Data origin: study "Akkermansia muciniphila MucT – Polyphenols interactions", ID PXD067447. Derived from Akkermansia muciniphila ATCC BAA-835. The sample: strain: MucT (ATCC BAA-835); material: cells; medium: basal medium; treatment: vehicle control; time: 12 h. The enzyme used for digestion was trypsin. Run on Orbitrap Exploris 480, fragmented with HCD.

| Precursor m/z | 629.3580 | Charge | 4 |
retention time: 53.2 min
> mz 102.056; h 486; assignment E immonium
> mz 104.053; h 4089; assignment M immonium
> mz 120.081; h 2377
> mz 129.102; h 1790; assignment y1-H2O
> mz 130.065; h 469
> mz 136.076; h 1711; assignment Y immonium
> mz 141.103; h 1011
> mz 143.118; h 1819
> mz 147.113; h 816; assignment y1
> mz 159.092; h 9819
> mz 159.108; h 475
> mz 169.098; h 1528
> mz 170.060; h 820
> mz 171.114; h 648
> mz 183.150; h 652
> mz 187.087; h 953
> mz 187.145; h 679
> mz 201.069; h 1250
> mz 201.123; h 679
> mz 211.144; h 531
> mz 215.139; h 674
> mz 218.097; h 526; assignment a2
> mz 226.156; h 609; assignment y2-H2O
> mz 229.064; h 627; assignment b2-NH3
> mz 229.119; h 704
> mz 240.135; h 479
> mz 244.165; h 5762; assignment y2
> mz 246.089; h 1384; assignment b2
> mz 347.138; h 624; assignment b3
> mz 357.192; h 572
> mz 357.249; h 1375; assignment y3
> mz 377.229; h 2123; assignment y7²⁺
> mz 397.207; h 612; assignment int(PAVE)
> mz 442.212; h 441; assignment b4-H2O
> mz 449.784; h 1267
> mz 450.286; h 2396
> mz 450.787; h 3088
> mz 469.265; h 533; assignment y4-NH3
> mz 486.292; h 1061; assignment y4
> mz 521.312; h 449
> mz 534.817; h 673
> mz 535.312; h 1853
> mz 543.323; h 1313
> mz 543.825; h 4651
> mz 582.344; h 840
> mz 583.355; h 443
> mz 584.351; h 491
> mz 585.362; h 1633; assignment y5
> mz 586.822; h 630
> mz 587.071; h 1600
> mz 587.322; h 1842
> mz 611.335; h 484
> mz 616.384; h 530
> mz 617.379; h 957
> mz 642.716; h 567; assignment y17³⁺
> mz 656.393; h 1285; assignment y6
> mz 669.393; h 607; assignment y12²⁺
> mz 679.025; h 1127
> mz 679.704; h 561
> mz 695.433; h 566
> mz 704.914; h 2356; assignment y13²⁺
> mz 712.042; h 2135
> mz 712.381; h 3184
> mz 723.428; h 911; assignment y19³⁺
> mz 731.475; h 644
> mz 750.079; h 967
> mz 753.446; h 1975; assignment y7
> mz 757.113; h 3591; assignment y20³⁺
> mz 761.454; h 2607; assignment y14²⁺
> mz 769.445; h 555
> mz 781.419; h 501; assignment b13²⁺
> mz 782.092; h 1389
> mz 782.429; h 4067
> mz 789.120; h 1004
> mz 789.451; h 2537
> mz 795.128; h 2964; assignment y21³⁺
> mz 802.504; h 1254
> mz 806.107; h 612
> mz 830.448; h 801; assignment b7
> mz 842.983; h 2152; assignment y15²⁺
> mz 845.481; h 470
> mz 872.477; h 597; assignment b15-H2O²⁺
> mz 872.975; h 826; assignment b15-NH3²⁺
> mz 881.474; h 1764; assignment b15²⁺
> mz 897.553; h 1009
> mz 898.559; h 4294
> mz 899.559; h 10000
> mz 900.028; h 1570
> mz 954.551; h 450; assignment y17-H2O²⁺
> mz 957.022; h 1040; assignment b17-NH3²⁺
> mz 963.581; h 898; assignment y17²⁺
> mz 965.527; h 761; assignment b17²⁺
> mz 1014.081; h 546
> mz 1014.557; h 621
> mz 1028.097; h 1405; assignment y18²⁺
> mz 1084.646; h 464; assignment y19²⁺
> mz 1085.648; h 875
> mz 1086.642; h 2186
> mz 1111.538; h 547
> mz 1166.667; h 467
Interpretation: MNTLEKLYLALRDLSPAVELPK
Posterior probability: 0.99
Molecular formula: C114H192N28O33S; Mass error: +4.0 ppm; Explained intensity: 37%; Cleavages seen: 17 of 21; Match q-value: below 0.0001; From protein: Quinolinate synthase (Amuc_2150, B2UPT0); Residues: 271-292; Species: Akkermansia muciniphila; Precursor neutral mass: 2513.403 Da; Stretches of unproven order: K6-L7, L11-D13, L14-S15